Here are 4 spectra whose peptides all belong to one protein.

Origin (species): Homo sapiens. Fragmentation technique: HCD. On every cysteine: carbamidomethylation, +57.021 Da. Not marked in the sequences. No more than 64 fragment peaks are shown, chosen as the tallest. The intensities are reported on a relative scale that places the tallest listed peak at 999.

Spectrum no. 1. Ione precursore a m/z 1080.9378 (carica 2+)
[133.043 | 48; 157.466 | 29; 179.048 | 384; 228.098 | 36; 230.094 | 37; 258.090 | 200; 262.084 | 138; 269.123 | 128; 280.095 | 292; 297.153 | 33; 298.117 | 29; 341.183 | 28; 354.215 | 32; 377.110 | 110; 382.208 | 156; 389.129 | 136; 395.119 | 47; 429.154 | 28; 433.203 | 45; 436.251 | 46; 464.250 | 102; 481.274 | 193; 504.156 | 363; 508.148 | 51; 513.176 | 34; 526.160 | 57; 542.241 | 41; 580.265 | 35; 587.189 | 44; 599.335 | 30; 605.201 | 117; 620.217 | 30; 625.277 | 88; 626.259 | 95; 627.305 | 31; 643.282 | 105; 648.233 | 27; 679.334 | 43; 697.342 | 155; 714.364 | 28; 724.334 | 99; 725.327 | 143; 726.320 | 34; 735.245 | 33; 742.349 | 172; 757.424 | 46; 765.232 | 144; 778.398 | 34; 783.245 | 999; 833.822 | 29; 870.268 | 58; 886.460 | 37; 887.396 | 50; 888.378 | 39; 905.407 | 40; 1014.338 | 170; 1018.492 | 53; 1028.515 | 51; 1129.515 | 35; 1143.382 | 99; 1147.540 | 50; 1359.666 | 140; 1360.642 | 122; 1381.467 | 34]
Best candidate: TCPGNLVYLESGSPCMDTC [very high]
Matched peaks:
imm(C(cam)): 133.043
y1: 179.048
int. CP-CO: 230.094
int. CP: 258.090
b2: 262.084
int. PGN: 269.123
y2: 280.095
y3-H2O: 377.110
int. PGNL: 382.208
int. PCM: 389.129
y3: 395.119
int. CPGN: 429.154
int. PGNLV: 481.274
int. PCMD: 504.156
y4-H2O: 508.148
b5-NH3: 513.176
y4: 526.160
int. PCMDT: 605.201
b6-H2O: 625.277
b6-NH3: 626.259
b6: 643.282
b7-H2O: 724.334
b7-NH3: 725.327
b7: 742.349
y6-H2O: 765.232
y6: 783.245
y7: 870.268
b8-H2O: 887.396
b8-NH3: 888.378
b8: 905.407
y9: 1014.338
b9: 1018.492
b10-H2O: 1129.515
y10: 1143.382
b10: 1147.540
b13-H2O: 1360.642

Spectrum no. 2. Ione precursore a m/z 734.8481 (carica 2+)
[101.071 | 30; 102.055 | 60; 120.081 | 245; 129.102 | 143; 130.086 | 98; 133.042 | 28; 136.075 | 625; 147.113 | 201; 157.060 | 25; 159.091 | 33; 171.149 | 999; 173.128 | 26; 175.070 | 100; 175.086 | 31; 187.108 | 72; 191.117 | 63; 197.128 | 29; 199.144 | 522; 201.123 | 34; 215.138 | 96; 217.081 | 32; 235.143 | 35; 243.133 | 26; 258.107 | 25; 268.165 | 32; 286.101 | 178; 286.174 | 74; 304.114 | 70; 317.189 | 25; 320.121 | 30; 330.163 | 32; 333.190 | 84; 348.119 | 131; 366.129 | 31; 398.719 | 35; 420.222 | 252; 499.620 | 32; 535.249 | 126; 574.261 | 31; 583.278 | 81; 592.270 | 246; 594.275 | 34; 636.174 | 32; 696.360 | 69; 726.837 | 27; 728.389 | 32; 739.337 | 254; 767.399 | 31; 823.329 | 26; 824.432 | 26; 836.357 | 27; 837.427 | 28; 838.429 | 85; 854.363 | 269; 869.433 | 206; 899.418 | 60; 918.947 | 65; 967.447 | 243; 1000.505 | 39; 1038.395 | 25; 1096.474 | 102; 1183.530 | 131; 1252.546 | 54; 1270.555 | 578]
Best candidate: VVSSELDFGN(+0.98)SWK [very high]
Matched peaks:
imm(E): 102.055
imm(F): 120.081
y1-H2O: 129.102
y1-NH3: 130.086
y1: 147.113
int. SS-H2O: 157.060
imm(W): 159.091
a2: 171.149
int. SS: 175.070
int. VS: 187.108
b2: 199.144
int. EL-CO: 215.138
int. SE: 217.081
int. EL: 243.133
b3-H2O: 268.165
int. SSE-H2O: 286.101
b3: 286.174
int. SSE: 304.114
int. DFG: 320.121
int. SEL: 330.163
y2: 333.190
y3: 420.222
y4: 535.249
y5-H2O: 574.261
y5: 592.270
y6: 739.337
y7-H2O: 836.357
y7: 854.363
y8: 967.447
y10: 1183.530
y11-H2O: 1252.546
y11: 1270.555

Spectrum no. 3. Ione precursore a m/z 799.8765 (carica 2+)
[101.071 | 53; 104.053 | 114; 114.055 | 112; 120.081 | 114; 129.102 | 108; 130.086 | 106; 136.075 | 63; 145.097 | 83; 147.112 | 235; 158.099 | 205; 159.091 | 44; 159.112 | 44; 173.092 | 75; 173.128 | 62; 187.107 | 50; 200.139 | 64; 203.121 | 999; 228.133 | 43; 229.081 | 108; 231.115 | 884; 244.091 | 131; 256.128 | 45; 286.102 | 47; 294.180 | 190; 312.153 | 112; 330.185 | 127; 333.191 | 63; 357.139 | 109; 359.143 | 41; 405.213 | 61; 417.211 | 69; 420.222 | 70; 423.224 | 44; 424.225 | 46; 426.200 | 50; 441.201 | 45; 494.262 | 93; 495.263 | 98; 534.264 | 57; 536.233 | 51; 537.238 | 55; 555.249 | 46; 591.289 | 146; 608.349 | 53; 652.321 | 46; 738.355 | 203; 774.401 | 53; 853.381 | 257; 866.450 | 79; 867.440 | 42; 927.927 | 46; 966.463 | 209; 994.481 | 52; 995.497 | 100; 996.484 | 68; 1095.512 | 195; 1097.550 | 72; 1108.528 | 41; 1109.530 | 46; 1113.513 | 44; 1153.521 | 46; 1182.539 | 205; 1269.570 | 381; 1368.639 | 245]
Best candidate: MVVSSELDFGNSWK [very high]
Matched peaks:
imm(M): 104.053
imm(F): 120.081
y1-H2O: 129.102
y1-NH3: 130.086
y1: 147.112
imm(W): 159.091
int. VS-CO: 159.112
int. VS: 187.107
a2: 203.121
b2: 231.115
b3: 330.185
y2: 333.191
b4: 417.211
y3: 420.222
y4: 534.264
y5: 591.289
y6: 738.355
y7: 853.381
y8: 966.463
y9: 1095.512
y10: 1182.539
y11: 1269.570
y12: 1368.639

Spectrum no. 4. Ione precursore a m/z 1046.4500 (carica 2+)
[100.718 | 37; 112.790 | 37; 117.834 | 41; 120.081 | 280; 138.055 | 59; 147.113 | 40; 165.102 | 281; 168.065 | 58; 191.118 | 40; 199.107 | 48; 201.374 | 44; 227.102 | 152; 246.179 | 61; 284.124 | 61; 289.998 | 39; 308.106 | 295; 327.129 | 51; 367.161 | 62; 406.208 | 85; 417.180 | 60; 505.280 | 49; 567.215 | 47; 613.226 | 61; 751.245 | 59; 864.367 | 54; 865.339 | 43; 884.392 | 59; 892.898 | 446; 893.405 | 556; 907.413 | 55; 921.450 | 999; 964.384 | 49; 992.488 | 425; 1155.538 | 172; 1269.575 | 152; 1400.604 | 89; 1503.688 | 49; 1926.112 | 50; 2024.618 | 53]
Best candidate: FCPEGTMNYAPGFDVCVK [very high]
Matched peaks:
imm(F): 120.081
y1: 147.113
int. PE-CO: 199.107
int. PE: 227.102
y2: 246.179
int. PEG: 284.124
b2: 308.106
y3: 406.208
y4: 505.280
y16-NH3^2: 884.392
y16^2: 892.898
y16^2 M+1: 893.405
y8: 921.450
y9: 992.488
y10: 1155.538
y11: 1269.575

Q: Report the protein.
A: Mucin-2 (MUC2, Q02817).